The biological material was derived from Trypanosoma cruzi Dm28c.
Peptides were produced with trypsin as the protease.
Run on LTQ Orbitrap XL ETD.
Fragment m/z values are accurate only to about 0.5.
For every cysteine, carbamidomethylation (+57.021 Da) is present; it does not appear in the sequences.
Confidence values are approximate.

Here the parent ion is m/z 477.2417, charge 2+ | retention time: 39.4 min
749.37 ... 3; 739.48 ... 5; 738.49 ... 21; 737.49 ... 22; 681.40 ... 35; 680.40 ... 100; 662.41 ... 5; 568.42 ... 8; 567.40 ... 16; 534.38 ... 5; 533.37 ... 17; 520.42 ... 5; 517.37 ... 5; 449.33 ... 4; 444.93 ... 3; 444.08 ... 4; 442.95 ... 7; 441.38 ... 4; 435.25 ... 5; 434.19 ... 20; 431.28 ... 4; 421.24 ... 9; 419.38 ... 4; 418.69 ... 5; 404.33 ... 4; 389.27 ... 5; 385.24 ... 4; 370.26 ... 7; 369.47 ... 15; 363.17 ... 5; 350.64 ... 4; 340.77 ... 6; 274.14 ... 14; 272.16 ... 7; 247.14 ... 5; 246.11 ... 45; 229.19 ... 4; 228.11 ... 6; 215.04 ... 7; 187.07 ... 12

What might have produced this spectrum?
{"CIFVATDK": 0.98}

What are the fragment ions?
246.11 [a2+]; 274.14 [b2+]; 340.77 [y6++]; 363.17 [y3+]; 421.24 [b3+]; 434.19 [y4+]; 435.25 [y4+ isotope]; 520.42 [b4+]; 533.37 [y5+]; 534.38 [y5+ isotope]; 662.41 [y6-H2O+]; 680.40 [y6+]; 681.40 [y6+ isotope]

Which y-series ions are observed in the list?
y3, y4, y5 and y6.

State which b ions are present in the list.
b2, b3 and b4.